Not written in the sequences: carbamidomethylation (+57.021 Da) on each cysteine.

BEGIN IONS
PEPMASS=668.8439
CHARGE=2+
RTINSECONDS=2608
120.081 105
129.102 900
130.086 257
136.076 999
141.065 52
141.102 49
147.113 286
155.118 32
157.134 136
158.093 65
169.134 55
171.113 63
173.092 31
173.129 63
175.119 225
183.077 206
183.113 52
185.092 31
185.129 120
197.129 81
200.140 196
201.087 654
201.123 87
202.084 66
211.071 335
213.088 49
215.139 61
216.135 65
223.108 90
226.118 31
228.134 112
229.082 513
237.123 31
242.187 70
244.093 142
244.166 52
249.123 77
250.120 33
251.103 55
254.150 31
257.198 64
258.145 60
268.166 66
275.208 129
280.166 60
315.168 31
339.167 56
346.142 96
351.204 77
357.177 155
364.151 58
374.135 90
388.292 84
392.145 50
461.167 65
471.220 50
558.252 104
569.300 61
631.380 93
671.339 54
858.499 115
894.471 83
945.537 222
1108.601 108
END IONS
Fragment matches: {"147.113": "y(1)", "275.208": "y(2)", "388.292": "y(3)", "631.380": "y(5)", "858.499": "y(7)", "945.537": "y(8)", "1108.601": "y(9)", "229.082": "b(2)", "392.145": "b(3)", "129.102": "y(1)-H2O", "130.086": "y(1)-NH3", "257.198": "y(2)-H2O", "211.071": "b(2)-H2O", "374.135": "b(3)-H2O", "461.167": "b(4)-H2O", "201.087": "a(2)", "364.151": "a(3)", "200.140": "NL-CO internal", "202.084": "SN internal", "223.108": "SY-CO internal", "228.134": "NL internal", "242.187": "LK internal", "244.093": "NE internal", "251.103": "SY internal", "315.168": "SNL internal", "339.167": "LNE-H2O internal", "357.177": "LNE internal", "471.220": "NLNE internal", "136.076": "Imm-Y"}
Assignment: [Delta:H(2)C(2)]-DSYSNLNELKK
Conf.: 0.75
Observed mass: 1335.673 Da

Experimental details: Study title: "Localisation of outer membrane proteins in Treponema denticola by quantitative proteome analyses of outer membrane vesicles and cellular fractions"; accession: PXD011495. The sample comes from Treponema denticola ATCC 35405. Sample details: strain: ATCC 35405. The proteins had been digested by trypsin. Mass spectrometer Q Exactive, fragmentation HCD.